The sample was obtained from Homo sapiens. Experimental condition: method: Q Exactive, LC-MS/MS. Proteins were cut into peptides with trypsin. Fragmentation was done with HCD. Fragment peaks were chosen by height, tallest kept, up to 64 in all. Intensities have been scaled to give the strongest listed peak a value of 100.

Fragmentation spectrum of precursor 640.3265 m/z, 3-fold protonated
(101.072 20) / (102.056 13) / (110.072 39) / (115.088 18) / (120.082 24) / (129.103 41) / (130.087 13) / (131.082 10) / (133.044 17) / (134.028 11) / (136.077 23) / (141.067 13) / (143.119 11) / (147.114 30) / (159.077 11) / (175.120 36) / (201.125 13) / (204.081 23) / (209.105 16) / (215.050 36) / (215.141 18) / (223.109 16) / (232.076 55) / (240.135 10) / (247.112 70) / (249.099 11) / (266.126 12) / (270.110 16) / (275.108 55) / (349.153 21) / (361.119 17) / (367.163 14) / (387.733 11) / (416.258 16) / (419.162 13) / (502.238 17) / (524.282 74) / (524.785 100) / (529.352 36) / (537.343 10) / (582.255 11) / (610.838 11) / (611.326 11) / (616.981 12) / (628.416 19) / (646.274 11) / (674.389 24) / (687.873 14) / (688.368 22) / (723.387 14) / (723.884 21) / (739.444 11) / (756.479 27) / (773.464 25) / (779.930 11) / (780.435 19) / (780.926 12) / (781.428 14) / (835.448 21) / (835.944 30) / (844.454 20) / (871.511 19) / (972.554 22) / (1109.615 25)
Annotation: 175.120 y1+ | 416.258 y3+ | 529.352 y4+ | 628.416 y5+ | 756.479 y6+ | 871.511 y7+ | 972.554 y8+ | 1109.615 y9+ | 687.873 y11++ | 723.387 y12++ | 779.930 y13++ | 844.454 y14++ | 232.076 b2+ | 361.119 b3+ | 582.255 b10++ | 646.274 b11++ | 739.444 y6-NH3+ | 835.448 y14-H2O++ | 835.944 y14-NH3++ | 204.081 a2+ | 101.072 Q immonium | 110.072 H immonium | 133.044 C(cam) immonium | 723.884 y12++ 13C | 780.435 y13++ 13C
First choice: AC[Carbamidomethyl]Q[Deamidated]LAHQHTDQVIQLR (very high)
Modifications: carbamidomethylation on C2 and deamidation on Q3
Chemical formula: C80H131N27O26S
Calculated monoisotopic mass: 1917.9479 Da
Share of listed intensity explained: 39%
Backbone bonds with an ion: 12 of 15
Measured neutral mass: 1917.958 Da